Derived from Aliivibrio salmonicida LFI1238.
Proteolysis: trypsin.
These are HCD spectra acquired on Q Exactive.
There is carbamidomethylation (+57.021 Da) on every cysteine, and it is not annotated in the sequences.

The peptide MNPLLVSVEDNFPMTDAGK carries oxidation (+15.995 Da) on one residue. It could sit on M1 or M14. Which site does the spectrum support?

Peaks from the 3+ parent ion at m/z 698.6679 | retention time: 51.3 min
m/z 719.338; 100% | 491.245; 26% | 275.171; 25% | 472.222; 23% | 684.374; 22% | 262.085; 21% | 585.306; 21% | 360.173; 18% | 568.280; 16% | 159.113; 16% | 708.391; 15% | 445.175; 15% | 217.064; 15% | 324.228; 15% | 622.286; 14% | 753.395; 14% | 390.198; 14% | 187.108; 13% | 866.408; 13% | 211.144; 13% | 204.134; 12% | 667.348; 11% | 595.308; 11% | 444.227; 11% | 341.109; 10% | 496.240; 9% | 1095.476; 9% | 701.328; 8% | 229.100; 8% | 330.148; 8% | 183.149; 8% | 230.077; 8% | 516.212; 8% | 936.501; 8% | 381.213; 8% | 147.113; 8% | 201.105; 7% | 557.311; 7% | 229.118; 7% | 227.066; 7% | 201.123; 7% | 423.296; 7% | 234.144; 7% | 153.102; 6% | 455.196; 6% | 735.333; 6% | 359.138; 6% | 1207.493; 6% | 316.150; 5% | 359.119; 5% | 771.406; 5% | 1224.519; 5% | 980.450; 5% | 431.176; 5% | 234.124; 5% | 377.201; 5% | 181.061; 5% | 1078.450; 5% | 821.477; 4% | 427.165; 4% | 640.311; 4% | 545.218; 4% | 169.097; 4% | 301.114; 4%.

Modification at M1 explains b4 at 472.222, b6 at 684.374 and y7 at 719.338; modification at M14 does not. M1 bears the modification, and the peptide is M[+15.9949]NPLLVSVEDNFPMTDAGK.

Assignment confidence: secure
Interpreted peaks:
- y1, 147.11
- internal PL-CO, 183.15
- y2-NH3, 187.11
- internal PM-CO, 201.11
- internal VE-CO, 201.12
- y2, 204.13
- internal PL, 211.14
- internal PM, 229.10
- internal VE, 229.12
- internal DN, 230.08
- b2, 262.09
- y3, 275.17
- internal SVE, 316.15
- internal PLL, 324.23
- internal PMT, 330.15
- internal EDN-H2O, 341.11
- internal EDN, 359.12
- b3, 359.14
- y7 2+, 360.17
- y4, 390.20
- internal PLLV, 423.30
- internal SVED, 431.18
- a4, 444.23
- internal PMTD, 445.18
- b4-NH3, 455.20
- b4, 472.22
- y5, 491.25
- internal PMTDA, 516.21
- a5, 557.31
- b5-NH3, 568.28
- b5, 585.31
- y6, 622.29
- b6-NH3, 667.35
- b6, 684.37
- y7-H2O, 701.33
- y7, 719.34
- b7-H2O, 753.40
- b7, 771.41
- y8, 866.41
- y9, 980.45
- y10-NH3, 1078.45
- y10, 1095.48
- y11-NH3, 1207.49
- y11, 1224.52
Probably co-isolated: FDKFSTTFGQDILVDFSK, charge 3, m/z 699.02; its peaks: y2 234.14, y3 381.21, y4 496.24, y5 595.31, y6 708.39, y7 821.48, y8 936.50